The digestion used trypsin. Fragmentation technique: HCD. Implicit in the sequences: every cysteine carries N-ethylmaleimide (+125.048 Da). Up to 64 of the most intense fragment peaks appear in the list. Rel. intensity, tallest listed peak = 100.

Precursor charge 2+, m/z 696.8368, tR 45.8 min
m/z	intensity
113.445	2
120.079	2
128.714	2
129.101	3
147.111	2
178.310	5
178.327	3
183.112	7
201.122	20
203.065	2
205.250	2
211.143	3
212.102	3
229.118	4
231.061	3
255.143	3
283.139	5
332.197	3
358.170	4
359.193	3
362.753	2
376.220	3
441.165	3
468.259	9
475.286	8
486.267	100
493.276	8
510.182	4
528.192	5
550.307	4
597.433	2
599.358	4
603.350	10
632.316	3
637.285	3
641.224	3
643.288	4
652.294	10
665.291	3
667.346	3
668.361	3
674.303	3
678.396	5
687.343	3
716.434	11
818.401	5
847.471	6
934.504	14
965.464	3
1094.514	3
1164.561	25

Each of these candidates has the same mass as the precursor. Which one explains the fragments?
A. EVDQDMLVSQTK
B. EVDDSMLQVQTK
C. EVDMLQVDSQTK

The peptide is EVDDSMLQVQTK (B). Totals of matched b and y ions: 5 for A, 10 for B and 5 for C.

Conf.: very high
Fragment annotation: 147.11 -> y1 +K, 376.22 -> y3 +QT, 475.29 -> y4 +V, 603.35 -> y5 +Q, 716.43 -> y6 +L, 847.47 -> y7 +M, 934.50 -> y8 +S, 1164.56 -> y10 +DD, 632.32 -> y11(2+) +V, 229.12 -> b2 +EV, 129.10 -> y1-H2O, 359.19 -> y3-NH3, 441.17 -> b4-H2O, 528.19 -> b5-H2O, 201.12 -> a2